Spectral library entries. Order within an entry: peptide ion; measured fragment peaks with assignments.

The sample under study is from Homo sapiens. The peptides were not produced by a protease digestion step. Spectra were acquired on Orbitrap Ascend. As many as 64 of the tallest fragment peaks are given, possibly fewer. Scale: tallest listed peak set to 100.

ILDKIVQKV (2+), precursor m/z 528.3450
120.081	18	?
129.102	15	?
136.076	5	?
143.118	2	?
150.059	3	?
165.055	2	?
166.086	14	?
173.129	3	?
177.103	6	?
182.082	4	?
195.088	2	?
199.181	14	a2
201.124	2	?
223.108	15	?
227.176	3	b2
228.134	2	?
239.115	3	?
239.151	3	?
240.135	4	?
246.181	7	y2
251.106	7	?
257.161	2	?
331.100	2	?
356.231	2	y3-H2O
357.213	3	y3-NH3
374.239	2	y3
415.261	3	y7++
420.226	2	?
456.285	2	y4-NH3
470.300	3	b4
473.307	3	y4
491.266	2	?
519.837	2	p-NH3++
565.372	2	b5-H2O
578.246	2	?
583.381	6	b5
586.392	3	y5
606.233	1	?
606.288	6	?
682.451	5	b6
705.356	9	?
705.427	3	?
712.435	10	?
760.370	2	?
804.498	5	?
807.405	2	?
810.508	9	b7
815.500	3	?
816.409	2	?
816.499	9	?
818.416	2	?
829.516	22	y7
834.398	11	?
854.403	3	?
889.483	4	?
891.416	8	?
906.542	2	?
907.568	2	?
942.598	17	y8
953.559	3	?
956.613	13	?
957.530	12	?
1054.595	15	?
1055.684	100	p
Match confidence: 0.99

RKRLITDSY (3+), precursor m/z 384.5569
119.049	5	?
120.081	2	?
123.044	3	?
133.086	2	?
136.076	39	immonium Y
147.044	4	?
165.055	18	?
166.086	1	?
173.081	1	?
175.119	1	?
182.081	17	y1
188.071	1	?
223.108	1	?
257.197	3	?
261.134	1	?
263.701	1	?
269.114	2	y2
303.215	1	?
305.158	1	?
314.209	1	?
314.543	2	?
323.870	2	?
338.184	2	?
362.254	1	?
362.751	1	?
366.211	1	?
367.197	17	?
386.687	1	?
395.196	2	?
403.723	2	?
404.225	3	?
419.214	3	?
420.265	2	?
433.272	3	b7-H2O++
439.762	2	?
441.304	4	b3
454.275	2	?
467.783	2	?
468.277	2	?
470.786	2	?
476.728	3	?
505.239	2	?
527.252	17	?
566.292	1	?
622.454	4	?
639.479	4	?
716.319	2	?
740.530	3	a6
750.509	3	b6-H2O
768.522	5	b6
785.548	10	?
811.562	8	?
824.498	2	?
866.520	10	b7-NH3
877.514	5	?
883.547	100	b7
890.434	11	?
905.508	2	?
908.570	3	?
924.559	14	?
942.584	20	a8
952.569	35	b8-H2O
970.579	31	b8
1087.637	3	?
Match confidence: 0.95